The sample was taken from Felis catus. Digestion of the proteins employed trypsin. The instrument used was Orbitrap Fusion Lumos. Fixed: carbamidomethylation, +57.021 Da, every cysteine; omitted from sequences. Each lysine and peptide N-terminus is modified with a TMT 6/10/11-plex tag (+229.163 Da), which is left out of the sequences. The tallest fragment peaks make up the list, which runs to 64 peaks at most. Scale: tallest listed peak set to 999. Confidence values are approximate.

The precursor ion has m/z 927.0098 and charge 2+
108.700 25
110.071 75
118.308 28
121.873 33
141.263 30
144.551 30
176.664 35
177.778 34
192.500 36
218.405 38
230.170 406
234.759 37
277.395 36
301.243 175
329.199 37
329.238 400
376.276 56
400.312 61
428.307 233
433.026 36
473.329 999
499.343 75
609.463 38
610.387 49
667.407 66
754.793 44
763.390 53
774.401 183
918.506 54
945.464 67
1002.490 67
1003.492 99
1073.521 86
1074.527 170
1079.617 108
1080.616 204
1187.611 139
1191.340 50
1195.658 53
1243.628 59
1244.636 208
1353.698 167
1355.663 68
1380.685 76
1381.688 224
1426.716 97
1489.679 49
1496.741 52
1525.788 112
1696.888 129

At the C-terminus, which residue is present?
Lysine, K.

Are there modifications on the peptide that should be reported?
Negative.

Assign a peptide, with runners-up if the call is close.
VVACDGGGGALGHPK
ID confidence: 99%

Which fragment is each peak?
473.33	y2
230.17	intact tag
329.24	b1
428.31	b2
774.40	b5
301.24	a1
1079.62	y10
1073.52	b10
1380.69	b13
499.34	b3
110.07	imm(H)
1002.49	b9
945.46	b8
667.41	y4
400.31	a2
1243.63	b12
376.28	y1
610.39	y3